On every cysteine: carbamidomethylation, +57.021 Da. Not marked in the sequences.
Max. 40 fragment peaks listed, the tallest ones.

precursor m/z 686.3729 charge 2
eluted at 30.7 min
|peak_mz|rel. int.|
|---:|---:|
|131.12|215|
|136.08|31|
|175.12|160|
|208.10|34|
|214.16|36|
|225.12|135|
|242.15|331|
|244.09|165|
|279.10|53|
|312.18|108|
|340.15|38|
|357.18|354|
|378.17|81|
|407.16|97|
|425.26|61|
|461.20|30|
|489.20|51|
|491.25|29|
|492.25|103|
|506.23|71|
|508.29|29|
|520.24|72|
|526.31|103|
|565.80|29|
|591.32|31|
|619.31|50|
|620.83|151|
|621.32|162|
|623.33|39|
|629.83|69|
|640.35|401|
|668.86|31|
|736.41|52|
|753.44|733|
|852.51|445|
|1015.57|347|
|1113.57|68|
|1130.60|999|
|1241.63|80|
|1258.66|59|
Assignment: IQDYVINTLHR
Estimated probability: 0.99
Modifications: none
Calculated mass: 1370.7306 Da
Precursor mass error: +0.4 ppm
Cleavages seen: 10 of 10
Precursor neutral mass: 1370.731 Da
Marked peaks: 175.12 [y_1], 312.18 [y_2], 425.26 [y_3], 526.31 [y_4], 640.35 [y_5], 753.44 [y_6], 852.51 [y_7], 1015.57 [y_8], 508.29 [y_8(2+)], 1130.60 [y_9], 565.80 [y_9(2+)], 1258.66 [y_10], 629.83 [y_10(2+)], 242.15 [b_2], 357.18 [b_3], 520.24 [b_4], 619.31 [b_5], 623.33 [y_5-NH3], 736.41 [y_6-NH3], 1113.57 [y_9-NH3], 1241.63 [y_10-NH3], 620.83 [y_10-H2O(2+)], 621.32 [y_10-NH3(2+)], 225.12 [b_2-NH3], 340.15 [b_3-NH3], 214.16 [a_2], 492.25 [a_4], 591.32 [a_5], 244.09 [QD internal], 279.10 [DY internal], 378.17 [DYV internal], 407.16 [QDY internal], 491.25 [DYVI internal], 506.23 [QDYV internal], 136.08 [immonium Y]

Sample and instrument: Biological source: Prevotella intermedia ATCC 25611 = DSM 20706. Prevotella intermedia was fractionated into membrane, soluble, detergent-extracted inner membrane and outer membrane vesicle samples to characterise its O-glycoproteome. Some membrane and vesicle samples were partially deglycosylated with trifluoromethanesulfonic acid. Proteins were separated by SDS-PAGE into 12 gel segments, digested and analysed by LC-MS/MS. The sample: strain: ATCC 25611. Enzyme used for proteolysis: trypsin. Mass spectrometer: Orbitrap Fusion Lumos.